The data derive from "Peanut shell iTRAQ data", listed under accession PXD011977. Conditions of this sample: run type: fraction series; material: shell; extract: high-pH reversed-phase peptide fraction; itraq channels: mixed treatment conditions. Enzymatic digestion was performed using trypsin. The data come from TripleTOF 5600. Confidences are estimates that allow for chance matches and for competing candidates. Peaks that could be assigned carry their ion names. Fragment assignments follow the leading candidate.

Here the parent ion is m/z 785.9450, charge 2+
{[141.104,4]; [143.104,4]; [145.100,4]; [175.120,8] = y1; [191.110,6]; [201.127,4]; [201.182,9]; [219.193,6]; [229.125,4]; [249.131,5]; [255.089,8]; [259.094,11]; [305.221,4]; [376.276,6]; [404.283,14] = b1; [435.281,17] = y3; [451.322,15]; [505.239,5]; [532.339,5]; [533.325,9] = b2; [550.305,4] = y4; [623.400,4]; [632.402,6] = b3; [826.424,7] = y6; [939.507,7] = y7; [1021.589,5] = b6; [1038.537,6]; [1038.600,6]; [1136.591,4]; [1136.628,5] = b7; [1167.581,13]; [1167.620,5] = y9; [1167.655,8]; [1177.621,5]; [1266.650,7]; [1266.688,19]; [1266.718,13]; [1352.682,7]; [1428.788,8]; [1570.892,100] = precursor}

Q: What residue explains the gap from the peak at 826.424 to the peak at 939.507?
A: Gap 113.083: leucine or isoleucine (L/I), residue mass 113.084.

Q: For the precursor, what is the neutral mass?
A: 1569.875 Da; that is (m/z − 1.00728) times 2.

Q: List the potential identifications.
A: (+304.21)-VEVLFEDIFR (high)

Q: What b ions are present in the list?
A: b1, b2, b3, b6 and b7.